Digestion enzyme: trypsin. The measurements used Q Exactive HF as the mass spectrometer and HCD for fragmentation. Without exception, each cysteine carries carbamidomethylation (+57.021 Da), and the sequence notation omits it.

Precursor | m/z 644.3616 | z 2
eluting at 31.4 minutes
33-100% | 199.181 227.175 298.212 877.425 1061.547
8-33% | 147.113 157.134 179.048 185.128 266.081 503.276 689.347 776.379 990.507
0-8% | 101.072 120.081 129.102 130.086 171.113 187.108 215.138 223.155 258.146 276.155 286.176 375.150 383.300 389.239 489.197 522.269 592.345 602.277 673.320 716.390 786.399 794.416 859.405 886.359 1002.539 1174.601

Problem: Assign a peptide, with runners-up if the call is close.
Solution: ILAITSGENIEK
Estimated probability: 99%

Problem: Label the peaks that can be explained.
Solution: 227.175 = b2; 199.181 = a2; 298.212 = b3; 877.425 = y8; 1061.547 = y10; 776.379 = y7; 990.507 = y9; 157.134 = LA-CO internal; 185.128 = LA internal; 689.347 = y6; 503.276 = y4; 147.113 = y1; 129.102 = y1-H2O; 276.155 = y2; 389.239 = y3; 375.150 = TSGE internal; 130.086 = y1-NH3; 286.176 = AIT internal; 215.138 = IT internal; 522.269 = y10-H2O^2; 258.146 = y2-H2O

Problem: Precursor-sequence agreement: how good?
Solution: Theoretical m/z = 644.3614, thus error = +0.4 ppm.

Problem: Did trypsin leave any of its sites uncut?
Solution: No site was missed.

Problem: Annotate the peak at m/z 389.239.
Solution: You are looking at y3 at m/z 389.239, which corresponds to the last 3 residues (IEK), charge 1+.

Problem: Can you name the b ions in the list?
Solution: b2 and b3.